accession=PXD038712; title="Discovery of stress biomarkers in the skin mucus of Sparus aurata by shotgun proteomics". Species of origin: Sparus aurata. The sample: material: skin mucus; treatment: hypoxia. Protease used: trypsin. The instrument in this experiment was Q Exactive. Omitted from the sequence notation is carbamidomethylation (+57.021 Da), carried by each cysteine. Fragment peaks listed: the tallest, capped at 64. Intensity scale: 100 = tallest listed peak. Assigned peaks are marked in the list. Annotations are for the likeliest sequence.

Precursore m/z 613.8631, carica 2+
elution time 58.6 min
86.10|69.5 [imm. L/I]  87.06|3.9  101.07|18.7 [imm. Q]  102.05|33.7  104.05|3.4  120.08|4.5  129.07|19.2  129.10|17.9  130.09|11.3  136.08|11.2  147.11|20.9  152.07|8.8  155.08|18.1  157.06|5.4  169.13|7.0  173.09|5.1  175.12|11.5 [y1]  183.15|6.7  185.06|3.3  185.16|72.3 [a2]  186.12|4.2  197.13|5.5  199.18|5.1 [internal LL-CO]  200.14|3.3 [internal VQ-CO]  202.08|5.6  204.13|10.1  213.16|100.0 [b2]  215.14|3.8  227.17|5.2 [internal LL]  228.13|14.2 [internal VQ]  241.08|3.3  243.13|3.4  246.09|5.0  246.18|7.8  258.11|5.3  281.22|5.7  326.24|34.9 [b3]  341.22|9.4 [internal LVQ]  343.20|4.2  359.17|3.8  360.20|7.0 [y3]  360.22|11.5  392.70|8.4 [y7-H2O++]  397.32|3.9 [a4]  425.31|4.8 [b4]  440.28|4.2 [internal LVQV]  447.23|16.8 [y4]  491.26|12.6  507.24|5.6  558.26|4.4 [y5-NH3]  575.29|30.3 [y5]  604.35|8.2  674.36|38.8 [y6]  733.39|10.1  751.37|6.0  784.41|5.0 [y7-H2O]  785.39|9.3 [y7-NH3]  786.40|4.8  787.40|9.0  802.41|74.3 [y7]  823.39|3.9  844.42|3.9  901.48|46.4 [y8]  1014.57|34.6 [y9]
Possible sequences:
#1 VLLVQVQSGQR (confidence 99%)
Elemental formula: C53H95N17O16
Theoretical neutral mass: 1225.7143 Da
Explained intensity: 66%
Bonds covered: 8 of 10
Protein's organism: Sparus aurata
Residues the ladder does not order: V1-L2, G9-Q10